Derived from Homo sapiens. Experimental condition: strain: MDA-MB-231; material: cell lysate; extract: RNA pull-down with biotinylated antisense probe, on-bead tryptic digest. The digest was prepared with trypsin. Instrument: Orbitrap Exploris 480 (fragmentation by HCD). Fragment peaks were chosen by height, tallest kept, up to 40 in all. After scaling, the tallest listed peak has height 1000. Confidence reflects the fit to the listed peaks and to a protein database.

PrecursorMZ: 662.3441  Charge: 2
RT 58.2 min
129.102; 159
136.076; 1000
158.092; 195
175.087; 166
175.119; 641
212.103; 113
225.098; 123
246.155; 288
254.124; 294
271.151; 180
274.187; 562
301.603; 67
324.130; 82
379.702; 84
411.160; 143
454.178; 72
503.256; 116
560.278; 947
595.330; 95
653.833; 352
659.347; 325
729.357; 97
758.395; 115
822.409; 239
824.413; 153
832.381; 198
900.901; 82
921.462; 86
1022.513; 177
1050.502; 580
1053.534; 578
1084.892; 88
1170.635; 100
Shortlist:
- NRPNLYYEVR (secure)
PTMs: none | Mass error: +0.4 ppm | Share of listed intensity explained: 61% | Backbone bonds with an ion: 6 of 9 | Taxon: Homo sapiens
Fragment ions:
136.08	Imm-Y
158.09	y1-17
175.12	y1
212.10	int. PN
254.12	b2-17
271.15	b2
274.19	y2
379.70	b6^2
595.33	b5
653.83	precursor-17^2
729.36	y5
758.40	b6
921.46	b7
1022.51	a8
1050.50	b8
1053.53	y8